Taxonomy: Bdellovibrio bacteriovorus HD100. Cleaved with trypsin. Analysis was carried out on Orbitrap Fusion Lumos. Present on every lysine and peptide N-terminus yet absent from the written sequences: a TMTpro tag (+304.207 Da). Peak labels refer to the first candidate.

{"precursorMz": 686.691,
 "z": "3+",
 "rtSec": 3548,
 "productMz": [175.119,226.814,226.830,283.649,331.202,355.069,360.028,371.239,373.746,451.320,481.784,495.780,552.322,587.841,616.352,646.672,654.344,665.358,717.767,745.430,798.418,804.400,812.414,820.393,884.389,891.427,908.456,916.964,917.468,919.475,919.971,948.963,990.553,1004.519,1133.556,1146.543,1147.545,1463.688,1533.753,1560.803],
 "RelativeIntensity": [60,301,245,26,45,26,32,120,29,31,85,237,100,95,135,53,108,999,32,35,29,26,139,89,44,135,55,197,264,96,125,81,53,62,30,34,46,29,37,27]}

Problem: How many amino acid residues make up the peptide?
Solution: 15 amino acid residues.

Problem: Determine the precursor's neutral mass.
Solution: Using (m/z − 1.00728) × 3, the mass is 2057.051 Da.

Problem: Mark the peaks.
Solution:
- y1, 175.119
- b3++, 331.202
- y3-CH4SO, 371.239
- b6++, 495.780
- b7++, 552.322
- b8++, 587.841
- b9++, 616.352
- precursor-CH4SO+++, 665.358
- b12++, 812.414
- y7-CH4SO, 820.393
- y7, 884.389
- y8-CH4SO, 891.427
- b6, 990.553
- y9-CH4SO, 1004.519
- y10-CH4SO, 1133.556
- y14-CH4SO, 1533.753

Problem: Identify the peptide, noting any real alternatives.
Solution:
1) RAELSELAGYNDM[Oxidation]IR (confidence 0.99)

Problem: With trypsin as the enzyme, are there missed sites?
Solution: The enzyme failed to cut after R1, giving a count of 1.